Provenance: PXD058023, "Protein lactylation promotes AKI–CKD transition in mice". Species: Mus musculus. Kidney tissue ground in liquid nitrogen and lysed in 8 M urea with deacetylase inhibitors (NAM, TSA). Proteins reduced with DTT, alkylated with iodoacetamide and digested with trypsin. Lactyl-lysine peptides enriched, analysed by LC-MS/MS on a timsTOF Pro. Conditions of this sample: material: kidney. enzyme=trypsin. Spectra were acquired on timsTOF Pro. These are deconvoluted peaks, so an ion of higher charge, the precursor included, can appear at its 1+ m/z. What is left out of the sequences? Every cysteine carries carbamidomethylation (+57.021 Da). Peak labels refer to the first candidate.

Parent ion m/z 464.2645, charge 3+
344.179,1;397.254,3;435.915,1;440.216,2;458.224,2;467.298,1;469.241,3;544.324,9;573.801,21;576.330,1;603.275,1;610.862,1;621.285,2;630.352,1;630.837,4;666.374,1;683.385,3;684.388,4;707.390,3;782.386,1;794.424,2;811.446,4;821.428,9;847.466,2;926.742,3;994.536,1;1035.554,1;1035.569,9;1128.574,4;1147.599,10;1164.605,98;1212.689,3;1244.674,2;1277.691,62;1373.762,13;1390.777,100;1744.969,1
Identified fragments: 344.179 (int. EK[hydroxyisobutyryl]), 397.254 (y3), 440.216 (int. EK[hydroxyisobutyryl]N-H2O), 458.224 (int. EK[hydroxyisobutyryl]N), 544.324 (y4), 573.801 (y8-H2O^2), 621.285 (int. EK[hydroxyisobutyryl]NY), 630.352 (y9-H2O^2), 630.837 (y9-NH3^2), 666.374 (b5-H2O), 684.388 (b5), 707.390 (y5), 821.428 (y6), 847.466 (b6), 994.536 (b7), 1035.569 (y7), 1147.599 (y8-NH3), 1164.605 (y8), 1244.674 (b9), 1277.691 (y9), 1390.777 (precursor)
First choice: LIEK[hydroxyisobutyryl]NYFLHK
Confidence in the match: 0.85
Close rivals: none close
Mods: hydroxyisobutyrylation on K4 | Chemical formula: C67H103N15O17 | Theoretical neutral mass: 1389.7656 Da | Neutral mass: 1389.772 Da